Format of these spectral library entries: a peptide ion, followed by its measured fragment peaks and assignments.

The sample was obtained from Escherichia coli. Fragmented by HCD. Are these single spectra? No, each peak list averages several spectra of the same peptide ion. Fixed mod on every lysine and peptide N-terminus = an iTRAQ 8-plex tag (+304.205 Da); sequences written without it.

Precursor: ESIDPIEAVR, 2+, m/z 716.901
102.056 [3.0%] "immonium E"
110.072 [7.7%]
136.077 [3.6%]
139.087 [7.5%]
141.095 [5.8%]
141.104 [7.0%]
143.100 [8.7%]
143.110 [4.4%]
145.101 [13.9%]
145.111 [6.0%]
147.109 [11.3%]
149.117 [8.3%]
157.098 [4.7%]
158.082 [5.2%]
158.093 [5.5%] "y1-NH3+"
159.105 [3.7%]
160.089 [6.9%]
161.111 [6.0%]
162.096 [6.7%]
163.099 [32.6%]
163.112 [7.1%]
165.119 [6.5%]
166.103 [27.8%]
174.132 [2.8%]
175.120 [34.2%] "y1+"
183.150 [7.1%]
188.152 [2.5%]
201.185 [35.5%]
203.185 [9.2%]
205.192 [12.6%]
211.145 [4.3%]
219.195 [23.3%]
221.195 [6.6%]
223.202 [8.1%]
257.162 [5.2%] "y2-NH3+"
259.095 [7.1%]
304.228 [3.3%]
305.212 [11.1%] "tag ion"
323.223 [7.4%]
340.189 [5.9%] "internal-PIE"
345.227 [14.7%] "y3+"
376.250 [3.3%]
406.260 [3.6%] "a1+"
411.228 [6.3%] "internal-PIEA"
418.297 [8.8%]
423.730 [4.0%]
434.255 [23.4%] "b1+"
451.319 [6.7%]
521.288 [8.7%] "b2+"
522.371 [3.1%]
606.377 [3.1%] "a3+"
634.376 [5.1%] "b3+"
667.386 [5.3%] "y6-NH3+"
684.409 [100.0%] "y6+"
707.901 [3.0%] "prec-H2O++"
749.401 [36.9%] "b4+"
799.436 [5.7%] "y7+"
999.554 [12.3%] "y9+"
1110.583 [3.3%]
1128.600 [21.3%]
1214.610 [4.3%]
1288.710 [3.2%]
1290.704 [6.6%]
1292.706 [4.5%]
P(correct): 99%

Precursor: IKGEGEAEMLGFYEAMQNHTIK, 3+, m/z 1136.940
110.072 [29.1%] "immonium H"
136.077 [24.2%] "immonium Y"
139.087 [20.0%]
141.094 [13.5%]
141.104 [16.7%]
143.101 [29.8%]
143.110 [13.3%]
145.101 [36.0%]
145.112 [19.4%]
147.109 [35.0%]
149.117 [17.8%]
163.112 [16.8%]
166.102 [13.7%]
201.184 [93.4%]
203.184 [24.3%]
205.192 [25.1%]
219.195 [69.1%]
221.195 [23.8%]
223.202 [25.3%]
305.211 [38.5%] "tag ion"
323.221 [15.4%]
374.233 [13.2%]
418.296 [45.8%] "b1+"
425.802 [9.1%] "b2++"
436.252 [11.0%]
451.318 [80.4%] "y1+"
518.831 [12.2%] "b4++"
564.403 [29.0%] "y2+"
565.298 [15.3%]
567.295 [21.2%]
611.869 [22.8%] "b6++"
647.387 [14.6%] "b7++"
665.450 [40.0%] "y3+"
686.374 [12.2%]
698.399 [9.9%]
711.404 [10.8%]
711.907 [100.0%] "b8++"
713.365 [23.1%]
714.367 [35.5%]
763.427 [11.4%]
777.427 [64.0%] "b9++"
802.505 [23.0%] "y4+"
833.970 [25.0%] "b10++"
834.474 [30.3%] "b10++ isotope"
850.602 [18.7%] "b2+"
862.482 [54.0%] "b11++"
916.559 [17.3%] "y5+"
922.016 [11.5%]
936.020 [25.6%] "b12++"
940.464 [14.1%]
1018.044 [12.2%]
1037.513 [12.0%]
1082.072 [18.1%] "b14++"
1108.590 [24.3%] "b15-H2O++"
1175.643 [10.6%] "y7+"
1246.687 [17.8%] "y8+"
1247.661 [9.0%]
1375.720 [11.7%] "y9+"
1422.770 [12.0%] "b8+"
1538.786 [9.1%] "y10+"
1552.785 [13.1%]
1553.827 [25.3%] "b9+"
1666.899 [11.4%] "b10+"
1743.853 [12.4%]
P(correct): 99%

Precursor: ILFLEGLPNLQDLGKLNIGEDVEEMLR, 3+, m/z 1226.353
130.066 [27.2%]
136.077 [46.1%]
138.056 [7.9%]
139.088 [15.4%]
141.095 [9.9%]
141.104 [9.1%]
143.101 [27.1%]
145.102 [26.4%]
145.111 [11.3%]
147.110 [17.7%]
149.118 [14.8%]
159.093 [31.5%]
163.113 [10.6%]
175.121 [33.3%] "y1+"
201.185 [41.6%]
203.185 [10.5%]
205.192 [16.2%]
212.105 [15.8%]
219.195 [40.1%]
221.197 [15.2%]
223.204 [14.0%]
231.100 [8.5%]
259.095 [15.2%]
261.162 [7.8%]
305.212 [33.9%] "tag ion"
325.190 [8.1%] "internal-LPN"
390.302 [15.3%] "a1+"
418.297 [100.0%] "b1+"
419.246 [10.1%] "y3+"
420.243 [14.8%]
451.321 [17.8%]
531.383 [35.7%] "b2+"
535.271 [16.0%]
548.292 [12.7%] "y4+"
568.276 [12.3%] "internal-PNLQD"
571.274 [8.9%]
650.299 [20.4%]
678.455 [31.1%] "b3+"
717.424 [39.9%]
776.399 [23.1%] "y6+"
791.536 [18.9%] "b4+"
876.399 [10.0%]
920.581 [15.2%] "b5+"
954.512 [8.2%]
977.609 [26.0%] "b6+"
978.450 [16.1%]
1010.560 [13.3%] "y15++"
1062.689 [10.9%] "a7+"
1077.495 [21.8%] "y9+"
1090.689 [34.9%] "b7+"
1141.538 [27.0%]
1190.594 [10.5%] "y10+"
1239.720 [8.3%]
1288.604 [23.4%]
1294.211 [16.6%] "y20++"
1304.628 [19.1%] "y11+"
1380.238 [8.9%]
1417.722 [12.9%] "y12+"
1433.845 [55.7%]
1451.660 [7.6%]
1565.695 [10.6%]
1574.325 [8.1%]
1630.387 [8.2%] "y26++"
1687.403 [11.9%]
P(correct): 99%

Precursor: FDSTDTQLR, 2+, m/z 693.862
101.072 [11.6%] "immonium Q"
104.054 [5.4%]
110.072 [22.7%]
139.088 [11.1%]
141.094 [11.1%]
141.104 [9.4%]
143.101 [15.5%]
143.110 [7.1%]
145.101 [20.2%]
145.111 [11.2%]
147.110 [19.4%]
149.118 [12.7%]
155.083 [7.2%]
156.114 [5.2%]
157.098 [6.6%]
158.094 [19.0%] "y1-NH3+"
161.112 [8.4%]
163.099 [7.1%]
163.112 [12.0%]
165.119 [6.3%]
166.103 [11.0%]
175.120 [76.9%] "y1+"
201.185 [60.1%]
203.185 [15.9%]
205.192 [22.2%]
212.105 [5.7%] "internal-TQ-H2O"
219.195 [35.1%]
221.196 [8.8%]
223.202 [10.9%]
230.115 [10.6%] "internal-TQ"
259.095 [6.7%]
271.178 [14.8%] "y2-NH3+"
288.206 [9.3%] "y2+"
305.211 [17.7%] "tag ion"
323.222 [11.0%]
416.265 [7.2%] "y3+"
424.286 [10.6%] "a1+"
434.256 [5.5%]
451.327 [5.9%]
452.281 [30.8%] "b1+"
473.286 [5.3%]
508.340 [13.0%]
517.313 [88.0%] "y4+"
557.768 [6.8%]
567.310 [40.4%] "b2+"
632.340 [8.3%] "y5+"
654.340 [7.6%] "b3+"
663.328 [18.3%]
733.388 [6.5%] "y6+"
775.499 [7.6%]
820.423 [67.6%] "y7+"
870.418 [27.1%] "b5+"
918.428 [5.9%] "y8-NH3+"
935.451 [33.6%] "y8+"
1064.522 [5.7%]
1082.520 [100.0%]
1099.529 [7.6%] "b7+"
1168.542 [14.6%]
1226.614 [7.3%]
1227.637 [5.2%]
1238.611 [7.8%]
1240.620 [9.4%]
1242.626 [9.8%]
1244.625 [17.8%]
P(correct): 99%